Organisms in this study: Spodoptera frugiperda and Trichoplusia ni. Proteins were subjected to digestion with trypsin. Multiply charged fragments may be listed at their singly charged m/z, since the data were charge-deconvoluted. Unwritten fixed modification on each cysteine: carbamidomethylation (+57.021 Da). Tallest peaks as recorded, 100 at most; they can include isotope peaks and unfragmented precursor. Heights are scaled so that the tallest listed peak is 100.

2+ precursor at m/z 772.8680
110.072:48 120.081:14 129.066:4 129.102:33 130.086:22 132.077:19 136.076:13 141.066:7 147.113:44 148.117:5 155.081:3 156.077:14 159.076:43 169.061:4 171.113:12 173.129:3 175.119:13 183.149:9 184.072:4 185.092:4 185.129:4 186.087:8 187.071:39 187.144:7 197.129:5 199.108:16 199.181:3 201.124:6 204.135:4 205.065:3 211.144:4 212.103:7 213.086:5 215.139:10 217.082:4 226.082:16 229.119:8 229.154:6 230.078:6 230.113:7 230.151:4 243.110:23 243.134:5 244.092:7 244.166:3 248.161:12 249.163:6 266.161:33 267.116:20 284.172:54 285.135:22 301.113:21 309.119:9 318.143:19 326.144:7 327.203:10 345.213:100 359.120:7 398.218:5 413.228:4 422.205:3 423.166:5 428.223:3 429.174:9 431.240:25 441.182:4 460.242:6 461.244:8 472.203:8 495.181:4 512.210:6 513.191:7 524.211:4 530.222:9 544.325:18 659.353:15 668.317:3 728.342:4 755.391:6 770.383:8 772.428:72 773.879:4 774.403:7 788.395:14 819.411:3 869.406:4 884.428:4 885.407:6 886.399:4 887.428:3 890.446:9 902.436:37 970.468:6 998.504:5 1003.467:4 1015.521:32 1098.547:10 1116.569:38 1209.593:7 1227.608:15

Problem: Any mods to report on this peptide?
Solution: No modifications to list.

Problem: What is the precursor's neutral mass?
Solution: Taking the proton mass 1.00728 off the m/z and then multiplying by 2 gives 1543.721 Da.

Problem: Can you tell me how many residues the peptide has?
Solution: 13 residues.

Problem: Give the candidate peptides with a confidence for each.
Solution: DANQTLNEDLFHK (near certain, 99%)

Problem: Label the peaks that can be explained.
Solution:
110.072 Imm-H
120.081 Imm-F
129.102 y1-H2O
130.086 y1-NH3
147.113 y1
148.117 y1 iso1
159.076 a2
169.061 b2-H2O
186.087 internal AN
187.071 b2
187.144 internal TL-CO
197.129 internal TL-H2O
201.124 internal DL-CO
212.103 internal QT-H2O
215.139 internal TL
226.082 internal NE-H2O
229.119 internal DL
230.113 internal QT
243.110 internal NQ
244.092 internal NE
266.161 y2-H2O
284.172 y2
285.135 internal FH
301.113 b3
359.120 internal NED
398.218 internal LFH
413.228 y3-H2O
429.174 b4
431.240 y3
472.203 internal LNED
512.210 b5-H2O
513.191 b5-NH3
530.222 b5
544.325 y4
659.353 y5
770.383 y6-H2O
788.395 y6
884.428 y7-H2O
885.407 y7-NH3
902.436 y7
1015.521 y8
1116.569 y9
1227.608 y10-NH3

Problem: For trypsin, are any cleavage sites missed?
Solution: No missed cleavages.

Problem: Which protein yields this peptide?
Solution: Unc-112-related protein isoform X2 (LOC118275325, A0A9R0DQN7, Spodoptera frugiperda), residues 615 to 627; number of other genes with the same peptide: 1.

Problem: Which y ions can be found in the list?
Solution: y1, y2, y3, y4, y5, y6, y7, y8 and y9.

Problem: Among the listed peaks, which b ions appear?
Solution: b2, b3, b4 and b5.